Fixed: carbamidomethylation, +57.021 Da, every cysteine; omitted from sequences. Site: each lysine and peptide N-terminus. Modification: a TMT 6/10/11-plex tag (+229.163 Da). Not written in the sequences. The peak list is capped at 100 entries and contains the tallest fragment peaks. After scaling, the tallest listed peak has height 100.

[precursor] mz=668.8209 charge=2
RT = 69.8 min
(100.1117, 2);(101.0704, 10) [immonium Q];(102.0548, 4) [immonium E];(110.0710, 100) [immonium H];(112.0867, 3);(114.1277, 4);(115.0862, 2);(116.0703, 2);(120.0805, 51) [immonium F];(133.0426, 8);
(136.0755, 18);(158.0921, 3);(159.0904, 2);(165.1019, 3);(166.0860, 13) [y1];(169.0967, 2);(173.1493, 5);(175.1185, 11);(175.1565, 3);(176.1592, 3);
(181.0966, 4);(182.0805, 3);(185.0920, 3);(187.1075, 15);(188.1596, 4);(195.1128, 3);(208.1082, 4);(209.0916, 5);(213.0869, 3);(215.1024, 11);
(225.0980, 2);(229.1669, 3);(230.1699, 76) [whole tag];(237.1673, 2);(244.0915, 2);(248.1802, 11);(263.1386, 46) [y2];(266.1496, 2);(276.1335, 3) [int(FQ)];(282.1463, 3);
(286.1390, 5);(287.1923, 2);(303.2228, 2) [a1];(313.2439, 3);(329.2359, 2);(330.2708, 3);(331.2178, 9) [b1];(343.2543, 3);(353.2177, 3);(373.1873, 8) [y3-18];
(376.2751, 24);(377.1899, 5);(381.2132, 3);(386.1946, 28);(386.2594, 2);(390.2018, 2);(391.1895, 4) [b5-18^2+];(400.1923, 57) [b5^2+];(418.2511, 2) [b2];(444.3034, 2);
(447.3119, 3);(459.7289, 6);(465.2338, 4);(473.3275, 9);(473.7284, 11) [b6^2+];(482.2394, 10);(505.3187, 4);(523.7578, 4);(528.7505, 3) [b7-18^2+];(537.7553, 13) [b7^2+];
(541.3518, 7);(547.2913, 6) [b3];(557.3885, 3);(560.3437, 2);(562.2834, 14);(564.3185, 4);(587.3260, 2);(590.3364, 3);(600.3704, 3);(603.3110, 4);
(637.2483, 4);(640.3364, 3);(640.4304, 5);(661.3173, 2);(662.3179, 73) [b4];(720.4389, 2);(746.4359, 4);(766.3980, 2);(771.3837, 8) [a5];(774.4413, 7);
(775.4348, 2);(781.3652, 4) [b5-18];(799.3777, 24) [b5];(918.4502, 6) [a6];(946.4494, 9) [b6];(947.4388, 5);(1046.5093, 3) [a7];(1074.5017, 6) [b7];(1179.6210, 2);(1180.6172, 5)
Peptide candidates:
1. TSEDHFQPF - 99%
Theoretical neutral mass: 1335.6298 Da
Matched intensity: 60%
Source protein: Prothrombin (F2, P00735)
Protein's organism: Bos taurus
Measured neutral mass: 1335.627 Da
Order taken from the database: none

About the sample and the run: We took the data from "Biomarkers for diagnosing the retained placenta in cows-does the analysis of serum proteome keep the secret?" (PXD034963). The sample material stems from Bos taurus. Protease: trypsin. Run on Q Exactive.